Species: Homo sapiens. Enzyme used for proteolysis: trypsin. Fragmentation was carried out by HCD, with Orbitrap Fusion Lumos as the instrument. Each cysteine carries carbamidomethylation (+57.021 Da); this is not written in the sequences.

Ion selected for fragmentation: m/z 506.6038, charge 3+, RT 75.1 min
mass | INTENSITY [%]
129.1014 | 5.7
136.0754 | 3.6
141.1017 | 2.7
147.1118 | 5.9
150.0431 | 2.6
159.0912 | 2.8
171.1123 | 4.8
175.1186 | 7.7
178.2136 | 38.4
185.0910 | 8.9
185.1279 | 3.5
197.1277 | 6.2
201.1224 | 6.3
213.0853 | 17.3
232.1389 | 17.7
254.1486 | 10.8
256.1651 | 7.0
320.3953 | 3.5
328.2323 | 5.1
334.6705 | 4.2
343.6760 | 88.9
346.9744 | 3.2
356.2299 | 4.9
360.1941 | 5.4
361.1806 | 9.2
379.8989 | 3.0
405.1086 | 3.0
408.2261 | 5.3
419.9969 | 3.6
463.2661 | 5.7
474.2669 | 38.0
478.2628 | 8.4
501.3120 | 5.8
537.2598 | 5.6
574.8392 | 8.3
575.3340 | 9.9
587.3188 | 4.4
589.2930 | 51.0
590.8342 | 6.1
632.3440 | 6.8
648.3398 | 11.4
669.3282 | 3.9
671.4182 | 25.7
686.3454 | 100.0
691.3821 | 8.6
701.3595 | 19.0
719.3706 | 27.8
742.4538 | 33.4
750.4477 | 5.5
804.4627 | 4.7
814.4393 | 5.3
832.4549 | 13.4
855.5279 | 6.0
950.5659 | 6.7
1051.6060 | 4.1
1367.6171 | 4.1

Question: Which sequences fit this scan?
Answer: K[+114.0429]IEFSLPDLEGR
Conf.: very high

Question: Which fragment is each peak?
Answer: 175.12 = y1, 232.14 = y2, 361.18 = y3, 474.27 = y4, 589.29 = y5, 686.35 = y6, 343.68 = y6(2+), 356.23 = b2, 632.34 = b4, 719.37 = b5, 832.45 = b6, 334.67 = y6-18(2+), 701.36 = b5-18, 814.44 = b6-18, 328.23 = a2, 804.46 = a6, 185.09 = int PD-28, 201.12 = int SL, 213.09 = int PD

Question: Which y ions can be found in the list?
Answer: y1, y2, y3, y4, y5 and y6.

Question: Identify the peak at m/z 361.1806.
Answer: Assignment for m/z 361.1806: y3, i.e. the last 3 residues (EGR), charge 1+.